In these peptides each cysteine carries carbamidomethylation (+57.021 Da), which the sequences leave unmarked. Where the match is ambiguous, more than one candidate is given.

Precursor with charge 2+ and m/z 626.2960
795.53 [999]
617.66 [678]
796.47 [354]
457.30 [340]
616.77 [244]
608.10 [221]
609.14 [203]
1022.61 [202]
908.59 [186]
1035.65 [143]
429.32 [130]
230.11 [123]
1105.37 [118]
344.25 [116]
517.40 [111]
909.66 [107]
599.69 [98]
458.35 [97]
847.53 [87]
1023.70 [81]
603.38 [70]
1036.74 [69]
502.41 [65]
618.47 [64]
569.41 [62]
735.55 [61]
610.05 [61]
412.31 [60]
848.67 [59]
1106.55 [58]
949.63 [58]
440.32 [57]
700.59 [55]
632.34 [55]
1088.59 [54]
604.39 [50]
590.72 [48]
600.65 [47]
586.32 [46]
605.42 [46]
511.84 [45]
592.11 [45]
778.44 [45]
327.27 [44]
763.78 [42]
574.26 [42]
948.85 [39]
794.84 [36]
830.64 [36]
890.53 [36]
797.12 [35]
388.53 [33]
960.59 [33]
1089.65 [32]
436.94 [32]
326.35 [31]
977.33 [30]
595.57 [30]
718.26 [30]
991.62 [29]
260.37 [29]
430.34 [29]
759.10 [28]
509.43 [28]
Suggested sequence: NDNIYDELQK, probability 0.99
Modified residues: none
Chemical formula: C53H82N14O21
Theoretical neutral mass: 1250.5779 Da
Error: -0.4 ppm
Share of listed intensity explained: 63%
Bonds covered: 6 of 9
Protein: Bis(5'-adenosyl)-triphosphatase (Fhit, O89106)
Stretches of unproven order: E7-K10
Fragment annotation:
b2	230.11
b3-NH3	327.27
b3	344.25
a4	429.32
b4-NH3	440.32
b4	457.30
b4 M+1	458.35
y8 2+	511.84
y4	517.40
y9 2+	569.41
b5-NH3	603.38
prec-H2O 2+	617.66
y5	632.34
y6-NH3	778.44
y6	795.53
y6 M+1	796.47
b7-NH3	847.53
b7-NH3 M+1	848.67
y7-H2O	890.53
y7	908.59
y7 M+1	909.66
y8	1022.61
y8 M+1	1023.70
b9-NH3	1088.59
b9-NH3 M+1	1089.65

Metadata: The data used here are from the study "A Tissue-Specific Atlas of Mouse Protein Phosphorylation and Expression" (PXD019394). Organism of origin: Mus musculus. The sample: run type: fraction series; material: brain; extract: whole proteome, in-gel tryptic digest; fraction: 11. Digestion of the proteins employed trypsin. Spectra from LTQ Orbitrap, fragmentation method CID. Fragments were measured at unit resolution, so match them within 0.5 m/z.